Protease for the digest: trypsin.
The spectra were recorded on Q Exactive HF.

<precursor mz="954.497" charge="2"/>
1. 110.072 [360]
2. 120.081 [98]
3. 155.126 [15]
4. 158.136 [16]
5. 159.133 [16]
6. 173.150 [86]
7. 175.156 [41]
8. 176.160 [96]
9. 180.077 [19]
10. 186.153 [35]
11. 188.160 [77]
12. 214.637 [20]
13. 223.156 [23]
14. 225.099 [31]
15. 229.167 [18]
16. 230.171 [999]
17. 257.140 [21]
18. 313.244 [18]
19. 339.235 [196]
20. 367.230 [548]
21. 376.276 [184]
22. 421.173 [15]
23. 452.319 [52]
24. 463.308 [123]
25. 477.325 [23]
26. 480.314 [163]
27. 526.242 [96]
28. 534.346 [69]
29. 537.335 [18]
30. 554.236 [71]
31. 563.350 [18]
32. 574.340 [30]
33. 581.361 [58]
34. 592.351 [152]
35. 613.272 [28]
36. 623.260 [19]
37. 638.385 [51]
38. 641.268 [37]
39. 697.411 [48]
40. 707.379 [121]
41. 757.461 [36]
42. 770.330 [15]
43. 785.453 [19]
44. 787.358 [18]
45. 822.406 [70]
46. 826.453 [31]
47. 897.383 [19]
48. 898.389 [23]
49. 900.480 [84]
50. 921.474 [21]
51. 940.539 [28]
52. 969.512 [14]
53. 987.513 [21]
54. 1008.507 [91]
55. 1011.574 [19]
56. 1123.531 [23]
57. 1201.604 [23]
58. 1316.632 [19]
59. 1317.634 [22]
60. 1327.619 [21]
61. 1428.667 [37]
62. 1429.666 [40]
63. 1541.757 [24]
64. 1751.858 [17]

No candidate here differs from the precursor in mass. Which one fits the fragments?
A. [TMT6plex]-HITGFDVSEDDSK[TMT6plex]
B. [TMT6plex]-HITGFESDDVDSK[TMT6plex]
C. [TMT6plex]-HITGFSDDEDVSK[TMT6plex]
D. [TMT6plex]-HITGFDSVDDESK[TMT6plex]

D; [TMT6plex]-HITGFDSVDDESK[TMT6plex]. Ion types: b and y; matched: 14 for A, 11 for B, 13 for C and 20 for D.

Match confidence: confident
Assignments: imm(H) (110.072); imm(F) (120.081); cleaved tag (230.171); a1+ (339.235); b1+ (367.230); y1+ (376.276); internal-TGFD (421.173); a2+ (452.319); y2+ (463.308); b2+ (480.314); b3-H2O+ (563.350); y3-H2O+ (574.340); b3+ (581.361); y3+ (592.351); b4+ (638.385); y4+ (707.379); a5+ (757.461); b5+ (785.453); y5+ (822.406); b6+ (900.480); y6+ (921.474); b7+ (987.513); y7+ (1008.507); y8+ (1123.531); b9+ (1201.604); b10+ (1316.632); b10+ iso1 (1317.634); y10+ (1327.619); y11+ (1428.667); y11+ iso1 (1429.666); y12+ (1541.757)